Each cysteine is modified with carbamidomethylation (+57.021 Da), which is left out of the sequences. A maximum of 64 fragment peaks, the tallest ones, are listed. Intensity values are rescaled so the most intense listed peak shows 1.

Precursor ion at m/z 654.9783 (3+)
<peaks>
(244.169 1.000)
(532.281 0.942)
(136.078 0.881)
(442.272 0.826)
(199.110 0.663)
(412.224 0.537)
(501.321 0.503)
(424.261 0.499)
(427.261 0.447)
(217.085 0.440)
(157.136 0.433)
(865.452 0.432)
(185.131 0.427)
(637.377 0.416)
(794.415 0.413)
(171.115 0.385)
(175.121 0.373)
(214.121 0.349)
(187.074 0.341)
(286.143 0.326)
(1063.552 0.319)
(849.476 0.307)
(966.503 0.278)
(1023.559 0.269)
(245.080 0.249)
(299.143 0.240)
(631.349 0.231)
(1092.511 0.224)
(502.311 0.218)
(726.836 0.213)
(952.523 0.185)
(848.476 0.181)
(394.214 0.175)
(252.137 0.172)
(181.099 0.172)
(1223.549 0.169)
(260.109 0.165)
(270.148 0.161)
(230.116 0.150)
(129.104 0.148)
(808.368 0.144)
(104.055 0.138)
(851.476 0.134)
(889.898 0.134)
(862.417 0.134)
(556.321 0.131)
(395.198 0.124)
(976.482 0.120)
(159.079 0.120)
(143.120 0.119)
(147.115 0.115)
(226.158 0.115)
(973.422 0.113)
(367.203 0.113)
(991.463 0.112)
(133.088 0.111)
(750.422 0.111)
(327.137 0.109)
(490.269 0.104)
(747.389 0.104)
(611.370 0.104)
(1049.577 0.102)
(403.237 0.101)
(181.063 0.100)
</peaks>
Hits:
1. IAYYTQMTEDMDPTKR - 99%
Mods: none; Chemical formula: C84H131N21O29S2; Calculated mass: 1961.8863 Da; Matched intensity: 23%; Backbone bonds with an ion: 10 of 15; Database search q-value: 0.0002; Source protein: ABC-F family ATP-binding cassette domain-containing protein (RAK27_17765, A0AAW9KBI4); Order not fixed by the main ion series: I1-A2, T5-Q6, M11-D12, P13-K15
Fragment assignments:
mz,ion
104.06,imm(M)
136.08,imm(Y)
157.14,a(2)
175.12,y(1)
185.13,b(2)
501.32,y(4)
726.84,y(12)²⁺
747.39,y(6)
808.37,y(13)²⁺
862.42,y(7)
889.90,y(14)²⁺
991.46,y(8)
1092.51,y(9)
1223.55,y(10)
Likely interfering peptide: DAVATTFLNQTK [z=2] - y(1) 147.12, b(2) 187.07, b(3) 286.14, y(4) 490.27, y(6) 750.42, y(7) 851.48, y(8) 952.52, y(9) 1023.56

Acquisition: Peptides were generated by digestion with trypsin. MS/MS on Q Exactive HF-X, fragmentation by HCD.